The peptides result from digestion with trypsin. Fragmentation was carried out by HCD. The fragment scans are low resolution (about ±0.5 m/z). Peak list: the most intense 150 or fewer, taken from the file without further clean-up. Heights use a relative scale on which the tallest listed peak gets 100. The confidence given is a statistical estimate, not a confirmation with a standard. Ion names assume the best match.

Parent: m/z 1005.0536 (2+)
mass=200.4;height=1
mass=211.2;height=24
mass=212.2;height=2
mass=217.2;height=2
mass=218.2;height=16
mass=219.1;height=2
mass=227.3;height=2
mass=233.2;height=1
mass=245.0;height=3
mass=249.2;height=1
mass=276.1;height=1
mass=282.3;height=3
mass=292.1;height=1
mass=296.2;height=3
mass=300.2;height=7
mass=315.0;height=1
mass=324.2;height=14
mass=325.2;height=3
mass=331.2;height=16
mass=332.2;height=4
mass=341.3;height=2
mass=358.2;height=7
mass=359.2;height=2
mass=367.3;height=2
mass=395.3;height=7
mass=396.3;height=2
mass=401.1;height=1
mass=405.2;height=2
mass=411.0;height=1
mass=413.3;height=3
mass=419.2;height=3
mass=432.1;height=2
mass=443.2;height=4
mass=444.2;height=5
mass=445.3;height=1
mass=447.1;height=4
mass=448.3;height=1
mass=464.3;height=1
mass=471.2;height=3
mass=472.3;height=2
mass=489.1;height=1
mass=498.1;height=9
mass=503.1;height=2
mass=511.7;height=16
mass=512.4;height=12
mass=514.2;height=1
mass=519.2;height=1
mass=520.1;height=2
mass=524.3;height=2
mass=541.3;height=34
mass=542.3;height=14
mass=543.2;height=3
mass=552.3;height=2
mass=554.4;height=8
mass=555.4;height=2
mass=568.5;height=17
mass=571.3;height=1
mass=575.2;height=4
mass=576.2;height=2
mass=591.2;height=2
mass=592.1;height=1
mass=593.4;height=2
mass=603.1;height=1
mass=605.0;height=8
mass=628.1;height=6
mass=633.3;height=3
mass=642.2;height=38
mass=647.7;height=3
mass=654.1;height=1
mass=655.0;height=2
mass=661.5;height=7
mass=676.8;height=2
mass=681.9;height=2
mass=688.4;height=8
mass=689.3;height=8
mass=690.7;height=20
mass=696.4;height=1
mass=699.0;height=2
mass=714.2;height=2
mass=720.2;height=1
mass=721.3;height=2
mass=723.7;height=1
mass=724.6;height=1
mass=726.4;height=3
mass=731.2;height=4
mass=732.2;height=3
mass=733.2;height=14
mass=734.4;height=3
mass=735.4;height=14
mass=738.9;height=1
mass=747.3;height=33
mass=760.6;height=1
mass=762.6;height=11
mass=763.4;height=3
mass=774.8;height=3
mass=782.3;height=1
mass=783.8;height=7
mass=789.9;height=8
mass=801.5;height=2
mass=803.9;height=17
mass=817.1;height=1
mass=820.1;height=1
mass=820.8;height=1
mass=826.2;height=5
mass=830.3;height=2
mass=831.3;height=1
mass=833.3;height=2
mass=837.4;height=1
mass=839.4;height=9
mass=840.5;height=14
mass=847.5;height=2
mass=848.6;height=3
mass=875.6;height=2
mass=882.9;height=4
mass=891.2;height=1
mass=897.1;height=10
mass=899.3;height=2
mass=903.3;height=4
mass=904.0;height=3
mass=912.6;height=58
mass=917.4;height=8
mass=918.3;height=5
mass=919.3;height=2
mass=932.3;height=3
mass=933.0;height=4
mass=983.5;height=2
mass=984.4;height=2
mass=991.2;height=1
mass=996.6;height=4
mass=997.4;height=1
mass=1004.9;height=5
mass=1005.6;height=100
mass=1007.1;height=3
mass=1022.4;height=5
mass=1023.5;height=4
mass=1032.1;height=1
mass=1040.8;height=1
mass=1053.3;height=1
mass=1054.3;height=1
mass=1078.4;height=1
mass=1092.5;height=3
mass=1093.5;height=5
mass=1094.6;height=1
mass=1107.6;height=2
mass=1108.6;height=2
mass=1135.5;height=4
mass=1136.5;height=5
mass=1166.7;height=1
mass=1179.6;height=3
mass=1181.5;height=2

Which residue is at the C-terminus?
Lysine, written K.

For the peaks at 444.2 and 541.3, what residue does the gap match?
Observed 97.1, residue mass 97.1, matched to proline (P).

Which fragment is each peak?
| m/z | ion |
|---|---|
| 541.3 | y5 |
| 331.2 | y3 |
| 218.2 | y2 |
| 542.3 | y5 iso1 |
| 762.6 | y13²⁺ |
| 688.4 | y6 |
| 917.4 | b8 |
| 661.5 | b12²⁺ |
| 444.2 | y4 |
| 918.3 | b8 iso1 |
| 633.3 | b6 |
| 801.5 | y7 |
| 445.3 | y4 iso1 |

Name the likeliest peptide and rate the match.
#1 SVPSDFQRPGHIFPLIAK [98%]